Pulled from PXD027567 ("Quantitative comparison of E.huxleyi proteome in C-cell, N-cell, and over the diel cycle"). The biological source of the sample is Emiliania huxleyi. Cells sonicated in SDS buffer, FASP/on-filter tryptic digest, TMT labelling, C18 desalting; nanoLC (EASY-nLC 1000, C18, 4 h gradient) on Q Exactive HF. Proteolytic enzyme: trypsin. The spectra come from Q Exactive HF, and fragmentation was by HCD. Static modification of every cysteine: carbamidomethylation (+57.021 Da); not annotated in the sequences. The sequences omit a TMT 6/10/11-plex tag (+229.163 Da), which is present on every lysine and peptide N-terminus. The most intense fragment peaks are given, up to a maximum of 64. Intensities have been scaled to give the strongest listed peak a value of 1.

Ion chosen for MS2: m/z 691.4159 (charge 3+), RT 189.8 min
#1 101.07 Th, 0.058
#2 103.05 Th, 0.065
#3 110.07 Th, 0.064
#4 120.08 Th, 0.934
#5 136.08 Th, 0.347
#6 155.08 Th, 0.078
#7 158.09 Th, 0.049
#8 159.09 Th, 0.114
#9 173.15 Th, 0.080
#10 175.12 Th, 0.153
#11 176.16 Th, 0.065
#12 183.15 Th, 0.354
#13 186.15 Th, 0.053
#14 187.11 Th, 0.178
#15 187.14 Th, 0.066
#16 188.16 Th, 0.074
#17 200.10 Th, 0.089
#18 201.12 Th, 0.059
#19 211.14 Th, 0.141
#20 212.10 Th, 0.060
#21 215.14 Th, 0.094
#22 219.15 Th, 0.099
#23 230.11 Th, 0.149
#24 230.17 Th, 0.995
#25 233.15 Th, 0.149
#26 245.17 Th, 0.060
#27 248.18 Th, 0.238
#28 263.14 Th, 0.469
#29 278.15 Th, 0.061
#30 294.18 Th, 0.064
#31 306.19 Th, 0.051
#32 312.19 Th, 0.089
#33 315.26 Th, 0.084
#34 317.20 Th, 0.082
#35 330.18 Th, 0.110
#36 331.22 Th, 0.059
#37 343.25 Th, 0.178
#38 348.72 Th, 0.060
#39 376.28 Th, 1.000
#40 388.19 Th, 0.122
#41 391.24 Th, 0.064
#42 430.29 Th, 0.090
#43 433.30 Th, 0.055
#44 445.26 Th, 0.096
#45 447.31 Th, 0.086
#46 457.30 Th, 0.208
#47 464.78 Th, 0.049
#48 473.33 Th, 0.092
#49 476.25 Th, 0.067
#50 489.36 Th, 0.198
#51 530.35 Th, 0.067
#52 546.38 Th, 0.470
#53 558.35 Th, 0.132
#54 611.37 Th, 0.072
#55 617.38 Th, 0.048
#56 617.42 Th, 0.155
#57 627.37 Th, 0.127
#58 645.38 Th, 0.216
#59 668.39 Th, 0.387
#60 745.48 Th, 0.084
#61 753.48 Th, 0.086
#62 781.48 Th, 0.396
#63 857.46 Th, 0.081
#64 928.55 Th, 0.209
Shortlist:
- LNPGGIFVTQAGAAGIK, probability 99%
Chemical formula: C89[13C]8H160N22[15N]2O25
Monoisotopic mass: 2071.2196 Da
Error: +3.0 ppm
Explained intensity: 55%
Backbone bonds with an ion: 11 of 16
Observed mass: 2071.226 Da
Fragment ions: 376.28: y1, 489.36: y2, 546.38: y3, 617.42: y4, 745.48: y6, 343.25: b1, 457.30: b2, 611.37: b4, 668.39: b5, 781.48: b6, 928.55: b7, 315.26: a1, 753.48: a6, 155.08: internal PG, 200.10: internal QA, 201.12: internal VT, 212.10: internal NP, 230.11: internal TQ, 101.07: Imm-Q, 120.08: Imm-F, 230.17: whole tag